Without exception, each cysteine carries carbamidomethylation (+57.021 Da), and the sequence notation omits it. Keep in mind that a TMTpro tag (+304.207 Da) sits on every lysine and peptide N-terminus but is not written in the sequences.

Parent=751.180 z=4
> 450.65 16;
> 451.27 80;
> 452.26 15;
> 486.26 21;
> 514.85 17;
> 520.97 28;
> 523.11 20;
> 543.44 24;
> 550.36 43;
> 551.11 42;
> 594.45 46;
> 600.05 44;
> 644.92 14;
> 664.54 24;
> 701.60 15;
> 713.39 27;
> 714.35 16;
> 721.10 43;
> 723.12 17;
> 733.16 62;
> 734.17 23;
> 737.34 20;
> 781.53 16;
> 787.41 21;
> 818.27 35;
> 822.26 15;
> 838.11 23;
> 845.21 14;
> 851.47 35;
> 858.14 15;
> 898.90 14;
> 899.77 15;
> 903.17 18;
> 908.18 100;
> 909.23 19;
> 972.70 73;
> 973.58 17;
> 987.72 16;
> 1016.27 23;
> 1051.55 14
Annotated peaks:
451.27 → y1 +K
550.36 → y2 +V
713.39 → y3 +Y
520.97 → y6++ +PTE
594.45 → y7++ +F
644.92 → y8++ +T
701.60 → y9++ +I
781.53 → y10++ +C
838.11 → y11++ +I
987.72 → y14++ +GIE
1016.27 → y15++ +G
1051.55 → y16++ +A
787.41 → b6
600.05 → b11++
664.54 → b12++ +E
721.10 → b13++ +I
908.18 → b16++ +CIT
972.70 → b17-H2O++
452.26 → y1 isotope
Peptide candidates:
1) AILAGGLAGGIEICITFPTEYVK | 0.99
PTMs: only the fixed ones | Elemental formula: C126[13C]14H227N27[15N]4O38S | Monoisotopic mass: 3000.6855 Da | Share of listed intensity explained: 58% | Backbone bonds with an ion: 14 of 22 | Organism: Homo sapiens | Neutral mass: 3000.691 Da | Order not fixed by the main ion series: A1-G6, G10-I11, P18-E20

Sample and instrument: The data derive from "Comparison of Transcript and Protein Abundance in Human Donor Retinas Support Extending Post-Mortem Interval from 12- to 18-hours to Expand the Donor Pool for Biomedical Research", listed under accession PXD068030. The analysed material came from Homo sapiens. enzyme=trypsin. Mass spectrometer: Orbitrap Eclipse. Fragmentation method: CID. Low-resolution MS/MS; allow 0.5 m/z on fragment masses.